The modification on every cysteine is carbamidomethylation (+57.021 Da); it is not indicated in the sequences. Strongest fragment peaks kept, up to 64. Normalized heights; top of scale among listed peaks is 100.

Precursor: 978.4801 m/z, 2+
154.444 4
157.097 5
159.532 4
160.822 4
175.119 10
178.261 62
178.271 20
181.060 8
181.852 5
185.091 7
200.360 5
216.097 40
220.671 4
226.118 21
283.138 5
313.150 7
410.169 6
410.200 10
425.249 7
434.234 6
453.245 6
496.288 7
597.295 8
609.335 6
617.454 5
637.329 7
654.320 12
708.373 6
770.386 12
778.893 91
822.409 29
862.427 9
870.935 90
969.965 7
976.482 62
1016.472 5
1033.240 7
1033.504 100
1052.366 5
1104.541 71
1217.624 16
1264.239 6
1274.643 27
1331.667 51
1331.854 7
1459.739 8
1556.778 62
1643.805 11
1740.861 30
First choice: SQPSPQGGLAGPGPAGYSTAR - almost certain
Modifications: none; Elemental formula: C83H130N26O29; Explained intensity: 81%; Backbone bonds with an ion: 14 of 20; Protein: Synaptojanin-1 (SYNJ1, A0A096NBU6); Protein positions: 1214-1234; Precursor neutral mass: 1954.946 Da
Fragment matches:
157.097: int(PS-CO)
175.119: y1
185.091: int(PS)
216.097: b2
226.118: int(QP)
283.138: int(PQG)
313.150: b3
410.200: int(QPSP)
434.234: y4
453.245: int(PQGGL)
597.295: y5
654.320: y6
770.386: y17-NH3++
778.893: y17++
822.409: y8
862.427: y19-NH3++
870.935: y19++
969.965: precursor-NH3++
976.482: y10
1016.472: y11-NH3
1033.504: y11
1104.541: y12
1217.624: y13
1274.643: y14
1331.667: y15
1556.778: y17
1643.805: y18
1740.861: y19

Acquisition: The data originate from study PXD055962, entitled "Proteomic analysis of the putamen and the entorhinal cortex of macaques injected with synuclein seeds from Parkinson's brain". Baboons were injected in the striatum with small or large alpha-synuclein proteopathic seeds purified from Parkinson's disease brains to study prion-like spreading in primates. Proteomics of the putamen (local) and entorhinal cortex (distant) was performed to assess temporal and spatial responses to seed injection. Experimental condition: organism: Papio (baboon). Digestion of the proteins employed trypsin. Fragmentation was carried out by HCD, with Orbitrap Fusion Lumos as the instrument.